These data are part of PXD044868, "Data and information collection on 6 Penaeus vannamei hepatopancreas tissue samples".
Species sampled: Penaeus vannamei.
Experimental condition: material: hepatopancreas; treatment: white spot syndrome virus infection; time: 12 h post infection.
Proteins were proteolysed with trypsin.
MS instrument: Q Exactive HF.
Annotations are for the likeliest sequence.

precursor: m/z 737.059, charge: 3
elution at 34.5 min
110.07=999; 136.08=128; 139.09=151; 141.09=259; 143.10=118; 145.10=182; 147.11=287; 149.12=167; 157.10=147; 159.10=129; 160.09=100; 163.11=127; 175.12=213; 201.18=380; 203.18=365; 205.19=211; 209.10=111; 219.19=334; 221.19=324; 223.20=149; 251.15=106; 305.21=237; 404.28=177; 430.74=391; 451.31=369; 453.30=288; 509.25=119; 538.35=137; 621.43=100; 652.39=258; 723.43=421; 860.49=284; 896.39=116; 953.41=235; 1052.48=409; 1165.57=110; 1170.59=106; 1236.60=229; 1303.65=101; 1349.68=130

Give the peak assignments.
451.31: y1 | 538.35: y2 | 652.39: y3 | 723.43: y4 | 860.49: y5 | 430.74: y5(2+) | 896.39: b5 | 953.41: b6 | 1052.48: b7 | 1165.57: b8 | 1236.60: b9 | 1349.68: b10 | 157.10: int. GV | 209.10: int. HA | 251.15: int. IH | 110.07: imm(H)

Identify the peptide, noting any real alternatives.
  [iTRAQ8plex]-TMEDDGVLAIHANSK[iTRAQ8plex] | 99%